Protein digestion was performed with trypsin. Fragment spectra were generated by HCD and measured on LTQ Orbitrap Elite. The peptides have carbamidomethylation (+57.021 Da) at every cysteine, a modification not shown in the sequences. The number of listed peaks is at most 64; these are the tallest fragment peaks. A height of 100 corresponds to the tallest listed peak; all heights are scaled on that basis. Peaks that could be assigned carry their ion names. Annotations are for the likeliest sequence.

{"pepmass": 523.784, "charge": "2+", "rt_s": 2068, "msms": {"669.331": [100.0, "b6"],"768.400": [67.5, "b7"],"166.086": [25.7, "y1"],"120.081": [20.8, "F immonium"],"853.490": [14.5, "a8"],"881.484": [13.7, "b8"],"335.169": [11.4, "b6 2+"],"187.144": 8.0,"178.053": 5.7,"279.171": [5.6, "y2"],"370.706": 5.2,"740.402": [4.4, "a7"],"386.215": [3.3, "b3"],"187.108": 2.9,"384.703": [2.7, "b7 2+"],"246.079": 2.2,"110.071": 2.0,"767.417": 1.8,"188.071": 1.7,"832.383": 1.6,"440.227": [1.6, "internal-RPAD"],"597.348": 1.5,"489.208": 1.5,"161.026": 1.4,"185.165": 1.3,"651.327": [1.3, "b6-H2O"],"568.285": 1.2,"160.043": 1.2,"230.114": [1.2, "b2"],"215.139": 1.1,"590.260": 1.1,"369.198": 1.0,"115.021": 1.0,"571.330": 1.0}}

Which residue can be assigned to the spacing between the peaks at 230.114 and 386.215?
The two peaks differ by 156.101; this matches arginine (R), residue mass 156.101.

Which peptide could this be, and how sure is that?
TQRPADVIF
Reliability: confident

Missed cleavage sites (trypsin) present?
The peptide contains none.

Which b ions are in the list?
b2, b3, b6, b7 and b8.

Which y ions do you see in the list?
y1 and y2.

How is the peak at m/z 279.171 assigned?
That peak, m/z 279.171, is y2: the last 2 residues (IF), charge 1+.